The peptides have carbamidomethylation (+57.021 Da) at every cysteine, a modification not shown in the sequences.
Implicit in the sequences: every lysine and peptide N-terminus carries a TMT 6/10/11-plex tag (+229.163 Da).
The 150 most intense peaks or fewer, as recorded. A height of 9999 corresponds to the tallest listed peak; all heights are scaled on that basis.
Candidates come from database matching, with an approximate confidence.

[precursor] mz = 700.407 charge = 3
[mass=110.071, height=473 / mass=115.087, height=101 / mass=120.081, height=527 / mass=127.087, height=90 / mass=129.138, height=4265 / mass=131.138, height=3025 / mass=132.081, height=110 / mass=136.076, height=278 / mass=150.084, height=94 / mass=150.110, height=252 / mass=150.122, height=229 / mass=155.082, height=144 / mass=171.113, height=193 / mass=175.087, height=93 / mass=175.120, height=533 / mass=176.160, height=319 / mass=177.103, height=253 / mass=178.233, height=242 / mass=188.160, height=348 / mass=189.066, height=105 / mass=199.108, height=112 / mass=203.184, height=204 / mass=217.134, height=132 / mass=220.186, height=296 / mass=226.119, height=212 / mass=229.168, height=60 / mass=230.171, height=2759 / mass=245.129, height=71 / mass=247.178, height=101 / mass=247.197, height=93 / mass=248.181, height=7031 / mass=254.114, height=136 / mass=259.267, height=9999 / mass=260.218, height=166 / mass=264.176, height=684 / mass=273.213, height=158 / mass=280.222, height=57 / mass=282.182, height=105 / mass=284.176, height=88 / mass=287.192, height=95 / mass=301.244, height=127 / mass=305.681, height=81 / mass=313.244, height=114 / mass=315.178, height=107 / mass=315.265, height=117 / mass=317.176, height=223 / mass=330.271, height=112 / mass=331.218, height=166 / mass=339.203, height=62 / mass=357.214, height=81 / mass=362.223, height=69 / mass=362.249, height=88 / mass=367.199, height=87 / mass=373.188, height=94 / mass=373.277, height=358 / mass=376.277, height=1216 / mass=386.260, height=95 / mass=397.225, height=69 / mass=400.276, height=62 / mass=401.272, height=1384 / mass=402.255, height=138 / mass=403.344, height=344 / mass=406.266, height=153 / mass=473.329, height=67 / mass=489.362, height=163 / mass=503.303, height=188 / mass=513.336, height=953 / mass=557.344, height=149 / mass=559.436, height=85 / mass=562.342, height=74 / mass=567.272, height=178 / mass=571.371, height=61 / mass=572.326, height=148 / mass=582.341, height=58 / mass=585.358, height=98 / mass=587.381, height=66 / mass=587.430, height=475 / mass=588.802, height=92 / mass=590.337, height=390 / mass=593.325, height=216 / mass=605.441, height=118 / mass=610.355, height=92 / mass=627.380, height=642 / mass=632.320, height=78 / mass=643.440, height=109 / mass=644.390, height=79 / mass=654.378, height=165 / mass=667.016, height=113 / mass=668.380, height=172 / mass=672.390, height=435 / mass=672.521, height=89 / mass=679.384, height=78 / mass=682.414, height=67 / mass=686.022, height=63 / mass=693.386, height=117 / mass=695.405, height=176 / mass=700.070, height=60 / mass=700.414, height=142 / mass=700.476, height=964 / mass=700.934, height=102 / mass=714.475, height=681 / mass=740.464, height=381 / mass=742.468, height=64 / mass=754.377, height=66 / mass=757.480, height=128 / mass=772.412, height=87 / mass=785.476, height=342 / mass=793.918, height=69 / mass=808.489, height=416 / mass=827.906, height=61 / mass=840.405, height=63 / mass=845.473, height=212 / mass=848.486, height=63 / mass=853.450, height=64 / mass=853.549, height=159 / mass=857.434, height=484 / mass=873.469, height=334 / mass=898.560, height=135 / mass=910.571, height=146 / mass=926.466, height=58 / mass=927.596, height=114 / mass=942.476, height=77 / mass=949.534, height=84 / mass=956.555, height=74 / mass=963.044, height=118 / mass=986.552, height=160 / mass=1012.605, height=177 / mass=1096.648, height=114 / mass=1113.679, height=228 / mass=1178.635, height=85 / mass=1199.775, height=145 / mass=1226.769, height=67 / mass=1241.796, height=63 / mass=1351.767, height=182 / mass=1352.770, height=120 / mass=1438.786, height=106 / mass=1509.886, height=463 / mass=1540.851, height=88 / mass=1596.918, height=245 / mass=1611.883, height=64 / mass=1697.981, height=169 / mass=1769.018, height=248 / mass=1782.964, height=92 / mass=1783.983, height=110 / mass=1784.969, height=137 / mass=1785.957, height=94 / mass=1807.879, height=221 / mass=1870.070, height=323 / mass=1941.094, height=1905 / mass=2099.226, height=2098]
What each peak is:
376.28  y1 +K
489.36  y2 +I
714.48  y4 +PQ
927.60  y6 +GR
1113.68  y7 +W
557.34  y7²⁺
1226.77  y8 +I
1509.89  y10 +PW
1596.92  y11 +S
1697.98  y12 +T
1769.02  y13 +A
331.22  b1 +T
402.26  b2 +A
503.30  b3 +T
590.34  b4 +S
873.47  b6 +PW
986.55  b7 +I
693.39  b10²⁺ +WGR
853.55  y5-NH3
910.57  y6-NH3
1096.65  y7-NH3
572.33  b4-H2O
562.34  a4
845.47  a6
700.41  precursor³⁺
2099.23  precursor
230.17  intact tag
129.14  reporter
131.14  reporter
Call: TATSPWIWGRPQIK
Confidence: 0.90
Also possible: n/a
Mods: only the fixed ones; Monoisotopic mass: 2098.2093 Da; Share of listed intensity explained: 31%; Backbone bonds with an ion: 10 of 13; Protein: Spore cortex-lytic enzyme (sleB, P50739); Position in protein: 283-296; Precursor neutral mass: 2098.199 Da; Termini: one end was not made by the enzyme

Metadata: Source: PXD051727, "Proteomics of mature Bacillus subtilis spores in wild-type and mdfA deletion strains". The sample derives from Bacillus subtilis PY79. Experimental condition: strain: PY79; material: mature spores; extract: high pH reversed-phase peptide fraction; fraction: 8. The digestion used trypsin. Acquisition was done on Orbitrap Fusion.